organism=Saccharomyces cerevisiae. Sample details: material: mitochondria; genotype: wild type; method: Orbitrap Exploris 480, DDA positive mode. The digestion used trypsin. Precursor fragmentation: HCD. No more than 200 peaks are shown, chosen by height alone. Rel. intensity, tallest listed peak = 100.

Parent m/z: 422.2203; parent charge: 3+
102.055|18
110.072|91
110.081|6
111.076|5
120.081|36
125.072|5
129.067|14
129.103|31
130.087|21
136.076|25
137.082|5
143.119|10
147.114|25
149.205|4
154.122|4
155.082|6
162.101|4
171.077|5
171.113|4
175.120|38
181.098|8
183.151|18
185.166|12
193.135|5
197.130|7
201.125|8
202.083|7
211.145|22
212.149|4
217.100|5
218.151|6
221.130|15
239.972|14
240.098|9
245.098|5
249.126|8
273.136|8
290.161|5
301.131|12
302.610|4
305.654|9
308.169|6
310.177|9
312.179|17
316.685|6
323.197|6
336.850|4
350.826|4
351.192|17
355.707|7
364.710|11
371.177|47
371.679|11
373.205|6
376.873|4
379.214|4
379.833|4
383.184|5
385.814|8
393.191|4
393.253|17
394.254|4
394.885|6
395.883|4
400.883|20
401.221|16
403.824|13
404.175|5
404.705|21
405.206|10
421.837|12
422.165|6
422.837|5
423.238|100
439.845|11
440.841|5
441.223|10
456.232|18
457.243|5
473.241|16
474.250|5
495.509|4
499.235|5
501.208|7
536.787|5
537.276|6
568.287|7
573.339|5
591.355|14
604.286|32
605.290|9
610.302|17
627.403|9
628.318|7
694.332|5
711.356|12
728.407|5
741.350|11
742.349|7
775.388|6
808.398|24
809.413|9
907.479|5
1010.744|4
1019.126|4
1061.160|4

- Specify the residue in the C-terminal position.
  It is lysine (K).

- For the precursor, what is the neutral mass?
  1263.639 Da, from (m/z − 1.00728) × 3.

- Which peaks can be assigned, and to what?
  y1 (147.11), y2 (310.18), y3 (473.24), y4 (610.30), y4^2+ (305.65), y5 (711.36), y6 (808.40), y6^2+ (404.71), y7 (907.48), b2 (245.10), y1-18 (129.10), y1-17 (130.09), b2-64 (181.10), b4-64 (393.25), b6-64 (591.36), a2 (217.10), internal PTHY (499.24), immonium H (110.07), immonium Y (136.08), immonium H isotope (111.08), b4-64 isotope (394.25), y6^2+ isotope (405.21)

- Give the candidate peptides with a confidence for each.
  M(ox)PLVPTHYYK
Probability correct: 0.99